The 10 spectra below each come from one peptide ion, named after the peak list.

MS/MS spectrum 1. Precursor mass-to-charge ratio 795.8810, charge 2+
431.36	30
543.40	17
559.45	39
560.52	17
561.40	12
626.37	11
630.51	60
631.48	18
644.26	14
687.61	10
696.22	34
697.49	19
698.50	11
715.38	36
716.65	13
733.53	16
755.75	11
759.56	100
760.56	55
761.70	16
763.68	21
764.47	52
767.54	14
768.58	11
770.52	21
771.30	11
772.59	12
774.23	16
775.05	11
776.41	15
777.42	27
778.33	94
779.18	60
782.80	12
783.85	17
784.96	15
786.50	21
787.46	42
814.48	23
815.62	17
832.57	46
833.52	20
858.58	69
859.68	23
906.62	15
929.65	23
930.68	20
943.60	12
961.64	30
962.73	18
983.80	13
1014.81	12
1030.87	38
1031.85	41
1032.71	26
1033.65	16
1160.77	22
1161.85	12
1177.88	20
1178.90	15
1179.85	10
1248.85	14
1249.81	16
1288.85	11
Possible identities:
  EAAAAM(ox)TAVEAQQQR (prob. 0.99)
Fragment annotation: 431.36: y_3; 543.40: b_6-H2O; 559.45: y_4; 560.52: y_4 13C; 561.40: b_6; 630.51: y_5; 631.48: y_5 13C; 696.22: y_13++; 733.53: b_8; 759.56: y_6; 760.56: y_6 13C; 814.48: b_9-H2O; 832.57: b_9; 833.52: b_9 13C; 858.58: y_7; 859.68: y_7 13C; 929.65: y_8; 943.60: b_10-H2O; 961.64: b_10; 962.73: b_10 13C; 1030.87: y_9; 1160.77: b_12; 1161.85: b_12 13C; 1177.88: y_10; 1178.90: y_10 13C; 1248.85: y_11; 1288.85: b_13

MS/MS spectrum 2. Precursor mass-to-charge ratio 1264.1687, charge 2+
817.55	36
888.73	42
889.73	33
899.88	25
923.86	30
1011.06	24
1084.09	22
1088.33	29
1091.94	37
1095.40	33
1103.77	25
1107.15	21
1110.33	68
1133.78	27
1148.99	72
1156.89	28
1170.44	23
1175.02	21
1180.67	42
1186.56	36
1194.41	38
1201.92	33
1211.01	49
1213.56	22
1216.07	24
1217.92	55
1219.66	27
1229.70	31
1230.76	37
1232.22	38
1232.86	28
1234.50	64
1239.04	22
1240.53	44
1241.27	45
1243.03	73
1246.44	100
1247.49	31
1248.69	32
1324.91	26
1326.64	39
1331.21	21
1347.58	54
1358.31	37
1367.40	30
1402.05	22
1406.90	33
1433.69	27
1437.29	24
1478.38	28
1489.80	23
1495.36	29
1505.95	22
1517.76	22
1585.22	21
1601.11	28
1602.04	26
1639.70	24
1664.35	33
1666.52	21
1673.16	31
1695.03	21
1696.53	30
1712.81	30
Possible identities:
  QALAASNASLAQALESIALEDLEAK (prob. 0.90)
Fragment annotation: 817.55: y_7; 888.73: y_8; 1217.92: y_11; 1402.05: y_13; 1601.11: y_15; 1602.04: y_15 13C

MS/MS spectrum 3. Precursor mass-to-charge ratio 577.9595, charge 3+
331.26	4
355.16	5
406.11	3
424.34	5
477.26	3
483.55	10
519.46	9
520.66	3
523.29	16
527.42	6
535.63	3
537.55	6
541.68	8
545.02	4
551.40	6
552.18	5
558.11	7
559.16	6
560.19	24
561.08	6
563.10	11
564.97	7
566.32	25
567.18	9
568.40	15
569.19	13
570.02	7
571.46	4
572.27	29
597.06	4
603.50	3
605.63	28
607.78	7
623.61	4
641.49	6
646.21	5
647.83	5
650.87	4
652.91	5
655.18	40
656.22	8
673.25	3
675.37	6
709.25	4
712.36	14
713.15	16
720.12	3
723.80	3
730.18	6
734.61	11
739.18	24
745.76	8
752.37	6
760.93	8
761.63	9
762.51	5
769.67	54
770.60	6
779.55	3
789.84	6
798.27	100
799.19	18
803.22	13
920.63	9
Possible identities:
  HGNDVGAVQGNRPAPSR (prob. 0.99)
Fragment annotation: 406.11: b_4-H2O; 523.29: b_5; 527.42: y_5; 572.27: p-H2O+++; 605.63: y_12++; 655.18: y_13++; 712.36: y_14++; 769.67: y_15++; 798.27: y_16++

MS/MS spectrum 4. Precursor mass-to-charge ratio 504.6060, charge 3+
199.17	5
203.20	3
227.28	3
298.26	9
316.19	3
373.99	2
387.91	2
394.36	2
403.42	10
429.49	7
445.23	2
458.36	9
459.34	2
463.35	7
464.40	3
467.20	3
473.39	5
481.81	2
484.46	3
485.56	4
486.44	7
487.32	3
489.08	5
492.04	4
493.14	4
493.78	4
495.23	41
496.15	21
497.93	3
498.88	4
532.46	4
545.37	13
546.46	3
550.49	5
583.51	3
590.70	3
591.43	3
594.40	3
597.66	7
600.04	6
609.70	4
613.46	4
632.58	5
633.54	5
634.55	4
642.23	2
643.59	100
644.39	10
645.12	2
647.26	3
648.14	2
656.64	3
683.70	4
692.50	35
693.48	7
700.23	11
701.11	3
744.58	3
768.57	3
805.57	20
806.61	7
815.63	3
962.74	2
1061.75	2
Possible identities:
  LISHVFAMEHVTK (prob. 0.99)
Fragment annotation: 199.17: a_2; 227.28: b_2; 481.81: y_8++; 600.04: y_10++; 613.46: y_5; 643.59: y_11++; 700.23: y_12++; 768.57: b_7

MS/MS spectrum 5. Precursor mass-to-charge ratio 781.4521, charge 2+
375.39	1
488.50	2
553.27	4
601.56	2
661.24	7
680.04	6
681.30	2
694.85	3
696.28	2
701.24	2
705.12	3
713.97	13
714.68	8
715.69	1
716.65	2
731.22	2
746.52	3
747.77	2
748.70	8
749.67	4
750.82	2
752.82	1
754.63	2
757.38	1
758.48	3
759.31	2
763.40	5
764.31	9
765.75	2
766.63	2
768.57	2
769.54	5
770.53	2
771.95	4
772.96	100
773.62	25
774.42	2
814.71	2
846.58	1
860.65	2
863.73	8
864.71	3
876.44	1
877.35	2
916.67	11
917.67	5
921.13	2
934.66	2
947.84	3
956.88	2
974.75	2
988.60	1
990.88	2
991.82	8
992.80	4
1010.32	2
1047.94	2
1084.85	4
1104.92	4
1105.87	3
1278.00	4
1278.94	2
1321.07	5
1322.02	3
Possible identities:
  QISEIKDFLLTVR (prob. 0.99)
Fragment annotation: 375.39: y_3; 488.50: y_4; 553.27: y_9++; 601.56: y_5; 661.24: y_11++; 748.70: y_6; 749.67: y_6 13C; 863.73: y_7; 864.71: y_7 13C; 991.82: y_8; 992.80: y_8 13C; 1104.92: y_9; 1105.87: y_9 13C; 1321.07: y_11; 1322.02: y_11 13C

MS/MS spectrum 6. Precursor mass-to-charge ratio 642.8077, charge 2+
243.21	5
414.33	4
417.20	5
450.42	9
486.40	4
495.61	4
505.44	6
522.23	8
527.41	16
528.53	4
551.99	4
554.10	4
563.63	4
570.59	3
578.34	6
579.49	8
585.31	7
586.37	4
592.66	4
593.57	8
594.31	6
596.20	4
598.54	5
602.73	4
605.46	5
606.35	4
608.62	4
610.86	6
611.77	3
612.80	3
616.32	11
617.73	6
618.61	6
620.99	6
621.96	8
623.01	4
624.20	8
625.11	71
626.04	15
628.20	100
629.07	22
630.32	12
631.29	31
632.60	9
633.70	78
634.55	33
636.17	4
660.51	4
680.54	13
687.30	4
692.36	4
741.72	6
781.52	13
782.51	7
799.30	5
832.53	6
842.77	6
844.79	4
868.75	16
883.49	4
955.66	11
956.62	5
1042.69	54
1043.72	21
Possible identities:
  IESSSTTEFQR (prob. 0.99)
Fragment annotation: 450.42: y_3; 486.40: b_5-H2O; 522.23: y_9++; 579.49: y_4; 605.46: b_6; 633.70: p-H2O++; 680.54: y_5; 781.52: y_6; 782.51: y_6 13C; 868.75: y_7; 955.66: y_8; 956.62: y_8 13C; 1042.69: y_9; 1043.72: y_9 13C

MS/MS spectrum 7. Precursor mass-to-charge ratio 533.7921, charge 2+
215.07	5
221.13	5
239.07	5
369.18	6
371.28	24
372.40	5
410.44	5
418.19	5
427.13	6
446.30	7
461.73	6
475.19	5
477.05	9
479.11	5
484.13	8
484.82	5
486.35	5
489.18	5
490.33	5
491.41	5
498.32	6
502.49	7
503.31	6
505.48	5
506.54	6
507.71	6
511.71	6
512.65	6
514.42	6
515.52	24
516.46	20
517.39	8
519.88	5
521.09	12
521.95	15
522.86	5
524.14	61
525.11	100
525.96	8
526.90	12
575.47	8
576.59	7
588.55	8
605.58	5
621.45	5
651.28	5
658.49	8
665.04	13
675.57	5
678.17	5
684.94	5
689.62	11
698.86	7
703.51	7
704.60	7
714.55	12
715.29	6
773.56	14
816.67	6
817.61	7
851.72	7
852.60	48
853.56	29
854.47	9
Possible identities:
  ITYTQAIEK (prob. 0.95)
Fragment annotation: 371.28: y_3-H2O; 525.11: p-H2O++; 588.55: y_5; 689.62: y_6; 773.56: b_7-H2O; 852.60: y_7; 853.56: y_7 13C

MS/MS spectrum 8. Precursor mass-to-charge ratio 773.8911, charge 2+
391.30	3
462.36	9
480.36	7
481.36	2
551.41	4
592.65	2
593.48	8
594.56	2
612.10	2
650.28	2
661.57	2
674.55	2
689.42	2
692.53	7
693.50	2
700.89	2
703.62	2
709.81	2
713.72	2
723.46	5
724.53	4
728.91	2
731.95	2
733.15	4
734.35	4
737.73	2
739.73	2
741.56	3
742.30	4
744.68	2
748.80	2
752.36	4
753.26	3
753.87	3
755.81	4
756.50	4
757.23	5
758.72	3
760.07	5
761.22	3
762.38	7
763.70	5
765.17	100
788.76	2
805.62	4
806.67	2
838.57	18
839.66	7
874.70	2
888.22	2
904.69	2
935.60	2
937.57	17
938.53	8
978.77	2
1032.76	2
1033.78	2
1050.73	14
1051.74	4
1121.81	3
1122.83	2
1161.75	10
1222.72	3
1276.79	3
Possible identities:
  QPVTALVDGDADAFK (prob. 0.99)
Fragment annotation: 462.36: y_4-H2O; 551.41: y_5; 593.48: b_6-NH3; 594.56: b_6-NH3 13C; 612.10: y_12++; 692.53: b_7-NH3; 693.50: b_7-NH3 13C; 723.46: y_7; 765.17: p-H2O++; 838.57: y_8; 839.66: y_8 13C; 937.57: y_9; 938.53: y_9 13C; 1050.73: y_10; 1051.74: y_10 13C; 1121.81: y_11; 1122.83: y_11 13C; 1222.72: y_12

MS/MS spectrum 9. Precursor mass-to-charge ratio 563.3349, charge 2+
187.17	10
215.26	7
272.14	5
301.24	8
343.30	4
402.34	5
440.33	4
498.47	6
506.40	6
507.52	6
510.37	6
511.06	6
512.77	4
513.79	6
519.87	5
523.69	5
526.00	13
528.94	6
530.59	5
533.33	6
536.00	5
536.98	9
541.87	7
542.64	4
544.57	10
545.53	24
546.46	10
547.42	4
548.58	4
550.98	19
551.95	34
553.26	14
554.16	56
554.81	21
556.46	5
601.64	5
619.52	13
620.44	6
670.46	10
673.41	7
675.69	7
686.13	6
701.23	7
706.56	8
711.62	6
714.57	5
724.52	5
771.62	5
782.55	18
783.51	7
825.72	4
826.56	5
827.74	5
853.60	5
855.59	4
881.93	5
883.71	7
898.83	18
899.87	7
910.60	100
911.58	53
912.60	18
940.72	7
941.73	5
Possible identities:
  VQALLQATPGK (prob. 0.99)
Fragment annotation: 187.17: y_2-NH3; 301.24: y_3; 402.34: y_4; 554.16: p-H2O++; 706.56: b_7-H2O; 724.52: b_7; 898.83: y_9; 899.87: y_9 13C

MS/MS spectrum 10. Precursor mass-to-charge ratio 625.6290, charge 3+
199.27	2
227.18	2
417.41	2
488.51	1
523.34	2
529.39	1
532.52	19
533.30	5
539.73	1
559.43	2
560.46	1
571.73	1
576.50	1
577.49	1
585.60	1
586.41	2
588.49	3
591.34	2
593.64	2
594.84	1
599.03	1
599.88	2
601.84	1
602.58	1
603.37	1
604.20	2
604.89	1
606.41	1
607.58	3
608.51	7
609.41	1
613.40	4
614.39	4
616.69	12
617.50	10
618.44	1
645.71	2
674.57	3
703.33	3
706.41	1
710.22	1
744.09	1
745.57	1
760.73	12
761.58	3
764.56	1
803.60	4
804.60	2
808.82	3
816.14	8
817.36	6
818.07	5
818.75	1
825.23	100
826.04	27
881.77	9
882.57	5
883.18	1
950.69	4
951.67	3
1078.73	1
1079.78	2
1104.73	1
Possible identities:
  IIEDDSASEAASISHSSR (prob. 0.90)
Fragment annotation: 227.18: b_2; 645.71: y_13++; 760.73: y_15++; 825.23: y_16++; 881.77: y_17++

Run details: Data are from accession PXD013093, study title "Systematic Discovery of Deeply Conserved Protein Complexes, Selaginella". The sample is from Selaginella moellendorffii. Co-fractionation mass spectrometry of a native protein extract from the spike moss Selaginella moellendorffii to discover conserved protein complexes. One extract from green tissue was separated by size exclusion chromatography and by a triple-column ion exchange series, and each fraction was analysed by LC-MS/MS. Proteins were subjected to digestion with trypsin. Instrument used: Orbitrap Fusion Lumos. Fragment masses are of low resolution, good to about 0.5 m/z.